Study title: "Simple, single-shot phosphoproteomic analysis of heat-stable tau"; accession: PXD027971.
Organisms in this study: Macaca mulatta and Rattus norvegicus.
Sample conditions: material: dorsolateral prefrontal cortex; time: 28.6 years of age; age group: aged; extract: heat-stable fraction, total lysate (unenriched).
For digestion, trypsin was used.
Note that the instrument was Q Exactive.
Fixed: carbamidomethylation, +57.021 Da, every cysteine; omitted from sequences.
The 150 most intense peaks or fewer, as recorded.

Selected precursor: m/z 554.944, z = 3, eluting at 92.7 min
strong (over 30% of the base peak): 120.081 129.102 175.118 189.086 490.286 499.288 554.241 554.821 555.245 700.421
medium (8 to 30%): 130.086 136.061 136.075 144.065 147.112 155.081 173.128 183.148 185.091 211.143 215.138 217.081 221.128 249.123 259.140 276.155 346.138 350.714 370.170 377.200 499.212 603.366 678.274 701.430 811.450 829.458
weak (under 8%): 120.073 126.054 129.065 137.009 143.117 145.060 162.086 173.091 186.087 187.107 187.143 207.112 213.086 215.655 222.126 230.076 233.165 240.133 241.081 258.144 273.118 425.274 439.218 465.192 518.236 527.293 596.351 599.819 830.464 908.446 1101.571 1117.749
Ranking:
1. DTFTPSGQEPILTEK (prob. 0.99)
PTMs: none
Elemental formula: C73H115N17O27
Monoisotopic mass: 1661.8148 Da
Precursor neutral mass: 1661.810 Da
Peak annotations:
  120.081 immonium F
  129.102 y1-H2O
  130.086 y1-NH3
  145.060 int SG
  147.112 y1
  183.148 int PI-CO
  185.091 int PS
  186.087 int GQ
  187.143 int LT-CO
  189.086 a2
  211.143 int PI
  215.138 int LT
  217.081 b2
  221.128 int TF-CO
  249.123 int TF
  258.144 y2-H2O
  273.118 int SGQ
  276.155 y2
  346.138 b3-H2O
  350.714 y6²⁺
  370.170 int PSGQ
  377.200 y3
  425.274 int PILT
  465.192 b4
  490.286 y4
  499.212 int PSGQE
  599.819 y11²⁺
  603.366 y5
  700.421 y6
  701.430 y6 M+1
  811.450 y7-H2O
  829.458 y7
  830.464 y7 M+1
  1101.571 y10